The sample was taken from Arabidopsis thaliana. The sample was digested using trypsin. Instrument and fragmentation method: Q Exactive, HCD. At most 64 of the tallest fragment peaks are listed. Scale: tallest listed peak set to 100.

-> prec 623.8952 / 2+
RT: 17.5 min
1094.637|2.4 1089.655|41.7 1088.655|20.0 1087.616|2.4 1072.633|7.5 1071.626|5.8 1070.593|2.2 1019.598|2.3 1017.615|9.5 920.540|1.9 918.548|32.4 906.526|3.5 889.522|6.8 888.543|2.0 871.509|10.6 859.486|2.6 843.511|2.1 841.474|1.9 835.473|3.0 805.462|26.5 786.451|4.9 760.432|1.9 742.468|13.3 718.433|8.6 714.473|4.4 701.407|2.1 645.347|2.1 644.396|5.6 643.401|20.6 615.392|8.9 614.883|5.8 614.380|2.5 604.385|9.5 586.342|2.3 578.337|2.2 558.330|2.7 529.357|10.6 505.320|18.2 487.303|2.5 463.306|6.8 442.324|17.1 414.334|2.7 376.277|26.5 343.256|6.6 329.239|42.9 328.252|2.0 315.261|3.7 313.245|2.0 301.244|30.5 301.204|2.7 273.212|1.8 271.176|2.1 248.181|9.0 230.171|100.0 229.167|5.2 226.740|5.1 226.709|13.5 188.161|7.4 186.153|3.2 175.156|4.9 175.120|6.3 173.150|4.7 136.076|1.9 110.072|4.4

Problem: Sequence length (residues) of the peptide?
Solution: The peptide has 7 residues.

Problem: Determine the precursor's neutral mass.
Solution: Subtract 1.00728 from the m/z and multiply the result by 2: 1245.776 Da.

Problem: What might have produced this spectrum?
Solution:
1) [TMT6plex]-VLSNVEK[TMT6plex] 0.99

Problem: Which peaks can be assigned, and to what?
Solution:
| m/z | ion |
|---|---|
| 376.277 | y1 |
| 505.320 | y2 |
| 604.385 | y3 |
| 718.433 | y4 |
| 805.462 | y5 |
| 918.548 | y6 |
| 329.239 | b1 |
| 442.324 | b2 |
| 529.357 | b3 |
| 643.401 | b4 |
| 742.468 | b5 |
| 871.509 | b6 |
| 487.303 | y2-H2O |
| 701.407 | y4-NH3 |
| 301.244 | a1 |
| 414.334 | a2 |
| 714.473 | a5 |
| 843.511 | a6 |
| 614.883 | parent-H2O^2 |
| 230.171 | whole tag |
| 644.396 | b4 M+1 |

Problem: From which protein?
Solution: Transmembrane protein, putative (DUF1118) (RIQ2, Q94F10), residues 89 to 95.

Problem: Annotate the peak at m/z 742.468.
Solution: mz=742.468; ion=b5; description=the first 5 residues (VLSNV), charge 1+